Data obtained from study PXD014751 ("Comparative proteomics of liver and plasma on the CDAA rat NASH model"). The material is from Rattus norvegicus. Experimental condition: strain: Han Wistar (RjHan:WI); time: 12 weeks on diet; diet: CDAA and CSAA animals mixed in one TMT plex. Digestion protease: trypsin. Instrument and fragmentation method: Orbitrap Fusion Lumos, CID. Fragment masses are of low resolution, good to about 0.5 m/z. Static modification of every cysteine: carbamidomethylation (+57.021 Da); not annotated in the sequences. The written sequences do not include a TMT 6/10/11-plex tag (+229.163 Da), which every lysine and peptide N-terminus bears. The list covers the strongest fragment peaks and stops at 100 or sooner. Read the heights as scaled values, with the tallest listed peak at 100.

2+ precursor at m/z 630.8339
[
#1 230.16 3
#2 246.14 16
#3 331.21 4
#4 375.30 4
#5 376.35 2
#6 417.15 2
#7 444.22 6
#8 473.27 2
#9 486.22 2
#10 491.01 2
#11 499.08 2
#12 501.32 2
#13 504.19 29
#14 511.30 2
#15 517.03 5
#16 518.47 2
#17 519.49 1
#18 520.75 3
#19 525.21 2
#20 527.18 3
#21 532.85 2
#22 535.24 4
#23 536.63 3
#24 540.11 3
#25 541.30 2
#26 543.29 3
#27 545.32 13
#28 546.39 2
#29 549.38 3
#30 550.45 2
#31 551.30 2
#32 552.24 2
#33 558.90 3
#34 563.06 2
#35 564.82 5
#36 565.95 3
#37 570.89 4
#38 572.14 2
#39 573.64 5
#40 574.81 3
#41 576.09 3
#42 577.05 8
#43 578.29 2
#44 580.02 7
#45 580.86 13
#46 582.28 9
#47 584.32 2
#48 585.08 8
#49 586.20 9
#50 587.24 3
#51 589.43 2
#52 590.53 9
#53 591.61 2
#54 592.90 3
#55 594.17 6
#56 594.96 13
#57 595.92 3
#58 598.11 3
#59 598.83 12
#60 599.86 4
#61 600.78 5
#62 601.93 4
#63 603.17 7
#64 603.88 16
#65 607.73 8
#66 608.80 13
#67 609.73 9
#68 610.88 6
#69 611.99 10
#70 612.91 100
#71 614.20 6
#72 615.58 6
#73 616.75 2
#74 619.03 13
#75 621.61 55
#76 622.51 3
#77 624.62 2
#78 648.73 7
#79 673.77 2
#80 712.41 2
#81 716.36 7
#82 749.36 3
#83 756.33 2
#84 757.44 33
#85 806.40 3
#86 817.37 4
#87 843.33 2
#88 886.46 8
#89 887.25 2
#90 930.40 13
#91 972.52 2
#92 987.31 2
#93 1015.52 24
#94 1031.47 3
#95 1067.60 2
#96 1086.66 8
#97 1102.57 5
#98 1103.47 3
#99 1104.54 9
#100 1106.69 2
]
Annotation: {"y2 +AR": 246.14, "y3 +E": 375.30, "y4 +E": 504.19, "y6 +PD": 716.36, "y7 +T": 817.37, "y8 +L": 930.40, "b1 +T": 331.21, "b2 +L": 444.22, "b3 +T": 545.32, "b5 +PD": 757.44, "b6 +E": 886.46, "b7 +E": 1015.52, "b8 +A": 1086.66, "precursor-18(2+)": 621.61, "b3 isotope": 546.39}
Interpretation: TLTPDEEAR
Estimated confidence: 99%
Could also be: none found
Modifications: only the fixed ones; Chemical formula: C50[13C]4H90N13[15N]O20; Explained intensity: 32%; Backbone bonds with an ion: 7 of 8; Neutral mass: 1259.653 Da; Peptide ends: one end was not made by the enzyme; Order not fixed by the main ion series: P4-D5